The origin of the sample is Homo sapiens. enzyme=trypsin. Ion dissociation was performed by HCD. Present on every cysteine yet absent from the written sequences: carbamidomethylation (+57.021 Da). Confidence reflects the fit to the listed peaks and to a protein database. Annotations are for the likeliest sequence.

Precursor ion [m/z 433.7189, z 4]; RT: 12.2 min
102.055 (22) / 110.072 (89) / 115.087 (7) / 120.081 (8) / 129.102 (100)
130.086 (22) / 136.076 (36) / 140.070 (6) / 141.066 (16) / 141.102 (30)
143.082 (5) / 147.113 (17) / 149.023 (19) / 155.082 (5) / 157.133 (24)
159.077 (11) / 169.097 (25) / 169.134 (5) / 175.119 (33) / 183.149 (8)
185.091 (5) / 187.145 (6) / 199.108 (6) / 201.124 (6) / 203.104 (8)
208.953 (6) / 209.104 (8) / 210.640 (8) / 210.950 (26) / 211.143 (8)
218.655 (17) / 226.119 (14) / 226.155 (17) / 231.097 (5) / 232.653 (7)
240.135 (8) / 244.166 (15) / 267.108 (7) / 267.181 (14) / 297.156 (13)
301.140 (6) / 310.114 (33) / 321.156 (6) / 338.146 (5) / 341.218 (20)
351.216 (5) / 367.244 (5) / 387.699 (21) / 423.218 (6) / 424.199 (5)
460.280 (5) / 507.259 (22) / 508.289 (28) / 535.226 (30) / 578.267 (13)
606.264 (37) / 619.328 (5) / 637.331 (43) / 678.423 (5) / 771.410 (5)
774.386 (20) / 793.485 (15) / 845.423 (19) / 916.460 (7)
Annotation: 175.119 -> y1 +R | 508.289 -> y4 +AVY | 637.331 -> y5 +E | 774.386 -> y6 +H | 387.699 -> y6^2+ | 845.423 -> y7 +A | 423.218 -> y7^2+ | 916.460 -> y8 +A | 507.259 -> y9^2+ +P | 310.114 -> b3 +N[Deamidated]GH | 535.226 -> b5 +PQ | 606.264 -> b6 +A | 321.156 -> y2-NH3 | 619.328 -> y5-H2O | 771.410 -> y14-H2O^2+ | 578.267 -> a6 | 115.087 -> AA-CO internal | 141.102 -> PA-CO internal | 143.082 -> AA internal | 169.097 -> PA internal | 183.149 -> LP-CO internal | 209.104 -> AH internal | 211.143 -> LP internal | 226.119 -> PQ internal | 240.135 -> PAA internal | 267.108 -> HE internal | 297.156 -> PQA internal | 338.146 -> AHE internal | 102.055 -> immonium E | 110.072 -> immonium H | 136.076 -> immonium Y
Top hit: N[Deamidated]GHPQALPAAHEAVYR
Confidence: 98%
Modified residues: deamidation on N1
Matched intensity: 58%
Species: Homo sapiens
Neutral mass: 1730.846 Da